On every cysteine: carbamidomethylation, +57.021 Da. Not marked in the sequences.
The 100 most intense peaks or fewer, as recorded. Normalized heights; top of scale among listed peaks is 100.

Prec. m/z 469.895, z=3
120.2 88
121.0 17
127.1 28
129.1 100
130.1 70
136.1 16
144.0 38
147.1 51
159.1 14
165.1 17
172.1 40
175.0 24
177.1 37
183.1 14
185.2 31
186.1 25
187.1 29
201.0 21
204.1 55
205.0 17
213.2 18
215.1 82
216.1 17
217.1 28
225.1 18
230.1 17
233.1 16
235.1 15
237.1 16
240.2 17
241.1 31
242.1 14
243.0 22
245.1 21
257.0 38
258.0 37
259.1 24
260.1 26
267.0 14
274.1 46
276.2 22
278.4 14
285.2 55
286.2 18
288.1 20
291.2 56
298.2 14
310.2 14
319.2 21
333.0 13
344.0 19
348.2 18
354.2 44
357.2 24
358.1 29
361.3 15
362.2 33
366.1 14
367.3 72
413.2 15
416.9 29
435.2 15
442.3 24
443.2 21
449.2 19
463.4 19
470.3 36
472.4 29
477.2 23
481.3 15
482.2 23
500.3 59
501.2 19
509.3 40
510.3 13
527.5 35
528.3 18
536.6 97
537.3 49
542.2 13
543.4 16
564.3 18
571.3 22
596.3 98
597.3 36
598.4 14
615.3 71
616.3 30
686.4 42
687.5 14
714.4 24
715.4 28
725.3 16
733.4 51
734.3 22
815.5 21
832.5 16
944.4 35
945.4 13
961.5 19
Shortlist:
- NGFQEVHSFASGK	confident
Modifications: none
Calculated mass: 1406.6579 Da
Matched intensity: 31%
Fragment assignments:
147.1: y1
204.1: y2
291.2: y3
362.2: y4
509.3: y5
596.3: y6
733.4: y7
367.3: y7++
832.5: y8
416.9: y8++
961.5: y9
481.3: y9++
172.1: b2
319.2: b3
129.1: y1-H2O
187.1: y2-NH3
144.0: a2
120.2: imm F
510.3: y5 isotope
597.3: y6 isotope
734.3: y7 isotope

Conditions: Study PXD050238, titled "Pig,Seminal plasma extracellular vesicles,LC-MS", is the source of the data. Sample species: Sus scrofa domesticus. Proteomics of seminal plasma extracellular vesicles from boars with extremely high or low sperm motility, to find protein biomarkers related to sperm motility. Twelve boars were studied, six per motility group. Conditions of this sample: strain: Yorkshire; material: seminal plasma extracellular vesicles; extract: ultracentrifugation-isolated vesicles, urea lysis, FASP trypsin digest. Proteolytic enzyme: trypsin. The instrument was Orbitrap Fusion, and the fragmentation method was HCD. Fragments were measured at unit resolution, so match them within 0.5 m/z.